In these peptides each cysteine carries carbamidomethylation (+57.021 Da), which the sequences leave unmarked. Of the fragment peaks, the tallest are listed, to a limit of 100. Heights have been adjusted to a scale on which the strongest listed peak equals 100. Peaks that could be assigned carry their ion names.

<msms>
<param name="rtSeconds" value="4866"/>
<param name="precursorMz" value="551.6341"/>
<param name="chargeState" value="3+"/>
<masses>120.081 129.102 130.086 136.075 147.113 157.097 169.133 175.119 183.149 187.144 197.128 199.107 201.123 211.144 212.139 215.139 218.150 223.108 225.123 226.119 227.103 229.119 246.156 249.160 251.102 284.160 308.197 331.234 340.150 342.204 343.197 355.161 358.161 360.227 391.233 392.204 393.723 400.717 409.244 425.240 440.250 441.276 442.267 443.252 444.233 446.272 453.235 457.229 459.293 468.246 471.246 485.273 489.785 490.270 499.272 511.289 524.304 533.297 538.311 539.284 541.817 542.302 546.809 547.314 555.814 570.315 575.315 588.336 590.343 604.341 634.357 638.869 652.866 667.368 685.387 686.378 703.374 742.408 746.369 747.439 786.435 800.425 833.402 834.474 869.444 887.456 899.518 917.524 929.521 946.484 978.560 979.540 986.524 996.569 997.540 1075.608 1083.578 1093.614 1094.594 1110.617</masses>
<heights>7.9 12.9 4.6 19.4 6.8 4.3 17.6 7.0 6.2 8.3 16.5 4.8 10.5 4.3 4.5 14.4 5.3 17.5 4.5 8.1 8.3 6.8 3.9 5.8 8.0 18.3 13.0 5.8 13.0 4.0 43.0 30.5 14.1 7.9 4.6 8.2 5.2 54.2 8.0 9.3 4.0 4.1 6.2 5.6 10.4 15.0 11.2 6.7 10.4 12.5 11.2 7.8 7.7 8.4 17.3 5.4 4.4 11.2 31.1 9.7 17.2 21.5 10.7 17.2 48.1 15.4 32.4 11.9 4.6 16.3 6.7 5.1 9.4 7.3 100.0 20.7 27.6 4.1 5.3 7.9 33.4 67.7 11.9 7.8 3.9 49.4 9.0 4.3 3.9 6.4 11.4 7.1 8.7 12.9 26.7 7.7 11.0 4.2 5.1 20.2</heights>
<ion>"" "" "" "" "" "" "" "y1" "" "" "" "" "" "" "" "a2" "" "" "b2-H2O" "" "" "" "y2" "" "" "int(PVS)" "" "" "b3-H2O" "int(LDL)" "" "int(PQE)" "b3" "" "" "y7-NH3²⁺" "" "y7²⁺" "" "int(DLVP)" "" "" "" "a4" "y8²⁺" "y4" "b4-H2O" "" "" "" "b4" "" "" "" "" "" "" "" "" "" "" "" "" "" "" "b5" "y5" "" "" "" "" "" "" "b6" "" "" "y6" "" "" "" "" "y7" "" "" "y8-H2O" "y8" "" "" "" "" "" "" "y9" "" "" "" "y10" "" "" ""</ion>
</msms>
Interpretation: ELDLVPVSPQESLAR, very high
Modified residues: none | Molecular formula: C72H121N19O25 | Monoisotopic mass: 1651.8781 Da | Mass error: +1.4 ppm | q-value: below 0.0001 | Organism: Pisum sativum | Neutral mass: 1651.880 Da | Order not shown by the fragments: E1-D3, S12-L13
Probable co-eluting peptide: KKFETLSYLPPLTPEQLAK/4 at m/z 551.57, with 147.113 y1, 218.150 y2, 331.234 y3, 459.293 y4, 588.336 y5, 634.357 b5, 685.387 y6, 747.439 b6, 786.435 y7, 834.474 b7, 899.518 y8, 996.569 y9, 997.540 b8, 1110.617 b9

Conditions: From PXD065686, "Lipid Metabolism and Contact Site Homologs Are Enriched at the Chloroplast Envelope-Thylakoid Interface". The sample was obtained from Lathyrus oleraceus. Sample conditions: material: chloroplast membrane fraction; extract: sucrose gradient membrane fraction, in-gel tryptic digest. The protein sample was treated with trypsin for digestion. Instrument | Orbitrap Eclipse.